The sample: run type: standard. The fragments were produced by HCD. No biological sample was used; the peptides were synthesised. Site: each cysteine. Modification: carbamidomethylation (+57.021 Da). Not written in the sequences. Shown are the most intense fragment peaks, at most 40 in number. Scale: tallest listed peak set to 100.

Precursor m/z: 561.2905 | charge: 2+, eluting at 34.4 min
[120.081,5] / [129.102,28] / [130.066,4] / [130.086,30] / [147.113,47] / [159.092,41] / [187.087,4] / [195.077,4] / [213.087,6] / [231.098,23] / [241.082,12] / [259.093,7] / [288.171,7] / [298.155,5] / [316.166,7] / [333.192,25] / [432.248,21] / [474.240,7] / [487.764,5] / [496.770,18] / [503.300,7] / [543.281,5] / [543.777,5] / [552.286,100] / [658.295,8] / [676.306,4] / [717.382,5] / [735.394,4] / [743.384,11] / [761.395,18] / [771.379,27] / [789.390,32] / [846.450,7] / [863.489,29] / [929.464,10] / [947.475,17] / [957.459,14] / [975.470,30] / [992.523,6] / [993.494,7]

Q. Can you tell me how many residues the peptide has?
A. 9 amino acid residues.

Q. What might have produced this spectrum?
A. EEGFRGLWK
Assignment confidence: 99%

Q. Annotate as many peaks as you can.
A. imm F (120.081), y1-18 (129.102), y1-17 (130.086), y1 (147.113), imm W (159.092), a2 (231.098), b2-18 (241.082), b2 (259.093), y2-17 (316.166), y2 (333.192), y7(2+) (432.248), y8-18(2+) (487.764), y8(2+) (496.770), y4 (503.300), p-18(2+) (552.286), b6-18 (658.295), b6 (676.306), a7 (761.395), b7-18 (771.379), b7 (789.390), y7 (863.489), a8 (947.475), b8-18 (957.459), b8 (975.470)

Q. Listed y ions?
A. y1, y2, y4, y7 and y8.

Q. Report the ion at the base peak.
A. The peak at m/z 552.286 comes from p-18(2+), that is, the whole peptide after loss of water.

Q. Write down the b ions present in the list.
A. b2, b6, b7 and b8.

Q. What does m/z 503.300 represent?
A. m/z 503.300 is y4: the last 4 residues (GLWK), charge 1+.